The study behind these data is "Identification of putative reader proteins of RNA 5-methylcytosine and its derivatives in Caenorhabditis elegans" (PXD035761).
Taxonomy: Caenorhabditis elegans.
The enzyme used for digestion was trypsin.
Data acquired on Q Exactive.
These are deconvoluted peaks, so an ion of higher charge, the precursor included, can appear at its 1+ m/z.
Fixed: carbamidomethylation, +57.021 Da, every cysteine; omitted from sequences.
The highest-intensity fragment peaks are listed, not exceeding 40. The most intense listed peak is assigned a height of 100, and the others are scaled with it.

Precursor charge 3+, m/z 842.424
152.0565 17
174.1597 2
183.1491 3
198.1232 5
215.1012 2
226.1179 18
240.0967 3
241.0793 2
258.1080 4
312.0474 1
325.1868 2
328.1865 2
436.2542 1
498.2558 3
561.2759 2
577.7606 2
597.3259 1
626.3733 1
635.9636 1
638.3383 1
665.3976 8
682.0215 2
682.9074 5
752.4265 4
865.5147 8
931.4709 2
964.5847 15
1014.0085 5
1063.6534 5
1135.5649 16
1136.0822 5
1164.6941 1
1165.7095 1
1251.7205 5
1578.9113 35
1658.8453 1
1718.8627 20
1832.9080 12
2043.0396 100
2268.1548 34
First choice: EQPQPINPAFESSPNSFNLRPR - 60%
Measured neutral mass: 2524.250 Da
Interpreted peaks:
1718.8627: y15
1832.9080: y16
2043.0396: y18
2268.1548: y20
258.1080: b2
240.0967: b2-H2O
241.0793: b2-NH3
198.1232: internal-QP-CO
226.1179: internal-QP
325.1868: internal-PIN
436.2542: internal-PQPI